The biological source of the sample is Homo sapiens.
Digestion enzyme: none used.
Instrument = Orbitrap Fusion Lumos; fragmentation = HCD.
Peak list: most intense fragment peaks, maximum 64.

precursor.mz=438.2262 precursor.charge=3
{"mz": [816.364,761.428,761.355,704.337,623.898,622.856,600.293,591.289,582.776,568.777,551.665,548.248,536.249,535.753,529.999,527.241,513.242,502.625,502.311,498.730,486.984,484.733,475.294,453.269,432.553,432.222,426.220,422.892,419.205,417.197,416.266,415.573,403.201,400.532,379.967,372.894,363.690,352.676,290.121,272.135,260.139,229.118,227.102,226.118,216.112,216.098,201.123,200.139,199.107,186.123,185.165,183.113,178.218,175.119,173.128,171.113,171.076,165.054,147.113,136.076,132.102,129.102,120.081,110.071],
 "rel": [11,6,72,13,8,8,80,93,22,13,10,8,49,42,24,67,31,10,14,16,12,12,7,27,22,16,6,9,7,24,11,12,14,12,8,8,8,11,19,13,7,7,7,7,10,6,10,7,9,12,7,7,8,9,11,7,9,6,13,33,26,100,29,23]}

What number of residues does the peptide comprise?
Residue count: 10.

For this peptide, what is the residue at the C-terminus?
Leucine or isoleucine, L/I.

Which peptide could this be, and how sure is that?
  RDFEREYGKL: 0.99

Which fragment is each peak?
b9^2 591.289, b8^2 527.241, Imm-Y 136.076, Imm-F 120.081, y1 132.102, b6^2 417.197, prec-17^3 432.553, b9-17^2 582.776, b7^2 498.730, prec-18^3 432.222, b2 272.135, b5^2 352.676, b6-17 816.364, b4 548.248, b3 419.205